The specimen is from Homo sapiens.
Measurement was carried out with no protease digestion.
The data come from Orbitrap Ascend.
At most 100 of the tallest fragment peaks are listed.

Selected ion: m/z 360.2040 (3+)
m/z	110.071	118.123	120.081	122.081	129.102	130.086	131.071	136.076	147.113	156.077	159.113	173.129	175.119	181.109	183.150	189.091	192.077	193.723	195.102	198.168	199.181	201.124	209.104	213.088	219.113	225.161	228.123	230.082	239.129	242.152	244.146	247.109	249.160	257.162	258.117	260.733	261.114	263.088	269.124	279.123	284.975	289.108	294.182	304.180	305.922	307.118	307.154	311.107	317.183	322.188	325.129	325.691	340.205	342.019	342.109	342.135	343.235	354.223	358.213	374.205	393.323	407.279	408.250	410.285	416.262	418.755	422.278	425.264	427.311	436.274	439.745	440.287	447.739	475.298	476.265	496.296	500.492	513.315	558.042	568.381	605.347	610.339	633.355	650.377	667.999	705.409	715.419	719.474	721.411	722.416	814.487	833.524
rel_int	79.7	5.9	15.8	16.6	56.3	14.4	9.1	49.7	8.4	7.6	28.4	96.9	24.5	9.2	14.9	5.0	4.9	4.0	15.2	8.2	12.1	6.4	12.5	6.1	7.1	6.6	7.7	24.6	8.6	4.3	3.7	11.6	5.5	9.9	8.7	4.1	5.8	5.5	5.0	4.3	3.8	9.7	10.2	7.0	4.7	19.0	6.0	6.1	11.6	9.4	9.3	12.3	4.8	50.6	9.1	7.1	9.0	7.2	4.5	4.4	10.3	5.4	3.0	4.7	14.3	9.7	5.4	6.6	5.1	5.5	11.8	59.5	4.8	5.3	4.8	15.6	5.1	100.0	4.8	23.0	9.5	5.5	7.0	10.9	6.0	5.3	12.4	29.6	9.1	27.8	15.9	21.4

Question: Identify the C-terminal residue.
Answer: K, that is, lysine.

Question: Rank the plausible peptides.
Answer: SLYM(+15.99)KPPVK (0.99)

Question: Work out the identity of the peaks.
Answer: {"129.102": "y1-H2O", "130.086": "y1-NH3", "136.076": "Imm-Y", "147.113": "y1", "173.129": "a2", "201.124": "b2", "294.182": "internal PPV", "343.235": "y3", "358.213": "y6^2", "422.278": "y4-H2O", "439.745": "y7^2", "440.287": "y4", "568.381": "y5", "715.419": "y6", "814.487": "y7-CH4SO"}
Looks chimeric with: KLLAHPLQR, charge 3, m/z 359.23; its peaks: y1 175.119, y3 416.262, y4 513.315, y5 650.377, y6 721.411